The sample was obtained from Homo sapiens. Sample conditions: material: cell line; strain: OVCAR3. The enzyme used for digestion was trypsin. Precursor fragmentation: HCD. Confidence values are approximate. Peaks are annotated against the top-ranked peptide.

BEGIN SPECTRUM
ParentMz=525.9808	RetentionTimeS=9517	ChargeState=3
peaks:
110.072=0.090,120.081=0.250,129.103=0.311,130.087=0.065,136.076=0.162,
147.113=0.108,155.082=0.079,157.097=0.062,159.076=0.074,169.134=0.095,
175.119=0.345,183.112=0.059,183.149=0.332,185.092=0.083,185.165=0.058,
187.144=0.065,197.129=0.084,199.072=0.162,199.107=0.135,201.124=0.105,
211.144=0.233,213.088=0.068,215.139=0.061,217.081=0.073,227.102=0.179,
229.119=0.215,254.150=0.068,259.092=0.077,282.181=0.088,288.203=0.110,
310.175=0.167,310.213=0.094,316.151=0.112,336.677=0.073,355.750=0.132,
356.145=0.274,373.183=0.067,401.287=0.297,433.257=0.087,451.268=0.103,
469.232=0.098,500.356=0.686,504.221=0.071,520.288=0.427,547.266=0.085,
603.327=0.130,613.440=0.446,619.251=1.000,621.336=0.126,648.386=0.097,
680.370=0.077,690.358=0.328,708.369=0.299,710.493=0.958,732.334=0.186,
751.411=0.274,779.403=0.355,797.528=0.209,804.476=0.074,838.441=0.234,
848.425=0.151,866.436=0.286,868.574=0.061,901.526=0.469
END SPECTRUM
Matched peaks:
y1	175.119
y2	288.203
y3	401.287
y4	500.356
y5	613.440
y6	710.493
y6++	355.750
y7	797.528
b3	433.257
b4	520.288
b5	621.336
b6	708.369
b7	779.403
b8	866.436
b5-H2O	603.327
b6-H2O	690.358
b8-H2O	848.425
a6	680.370
a7	751.411
a8	838.441
internal SP-CO	157.097
internal SA	159.076
internal PL-CO	183.149
internal SP	185.092
internal PL	211.144
internal PLV	310.213
immonium Y	136.076
Candidate peptides:
1) RLYSTSASPLVLLR [99%]
PTMs: none; Calculated mass: 1574.9144 Da; Explained intensity: 56%; Organism: Homo sapiens; Order not fixed by the main ion series: R1-Y3